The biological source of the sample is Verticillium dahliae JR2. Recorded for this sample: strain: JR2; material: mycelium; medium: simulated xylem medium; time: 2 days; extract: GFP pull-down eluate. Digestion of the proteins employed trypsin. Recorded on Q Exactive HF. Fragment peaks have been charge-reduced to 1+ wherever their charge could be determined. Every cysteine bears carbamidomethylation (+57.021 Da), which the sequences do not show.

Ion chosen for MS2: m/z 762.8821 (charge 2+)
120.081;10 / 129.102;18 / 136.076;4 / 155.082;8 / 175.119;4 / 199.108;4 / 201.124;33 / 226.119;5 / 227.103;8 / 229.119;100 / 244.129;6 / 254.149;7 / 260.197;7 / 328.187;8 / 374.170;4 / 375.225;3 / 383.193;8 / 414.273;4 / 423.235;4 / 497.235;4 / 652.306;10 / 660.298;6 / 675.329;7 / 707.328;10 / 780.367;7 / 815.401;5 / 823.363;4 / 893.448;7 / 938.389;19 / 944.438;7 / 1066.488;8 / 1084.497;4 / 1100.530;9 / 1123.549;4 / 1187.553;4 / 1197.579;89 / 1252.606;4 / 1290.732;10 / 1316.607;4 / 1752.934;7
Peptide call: VEVPGVENYYDKL
How sure: 99%
Molecular formula: C70H105N15O23
Share of listed intensity explained: 64%
Bond coverage: 7 of 12
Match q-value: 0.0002
From protein: Elongation factor 2 (BJF96_g2398, A0A2J8CTE7)
Organism: Verticillium dahliae
Observed mass: 1523.750 Da
Stretches of unproven order: V1-E2, G5-V6, N8-Y10, K12-L13
What each peak is: 229.119 b2+; 1197.579 y10+; 201.124 a2+; 1100.530 y9+; 155.082 internal-PG; 383.193 internal-EVPG; 328.187 b3+; 260.197 y2+; 254.149 internal-VPG; 944.438 y7+; 660.298 internal-PGVENY; 244.129 internal-DK; 815.401 y6+; 136.076 Y immonium; 497.235 internal-PGVEN; 375.225 y3+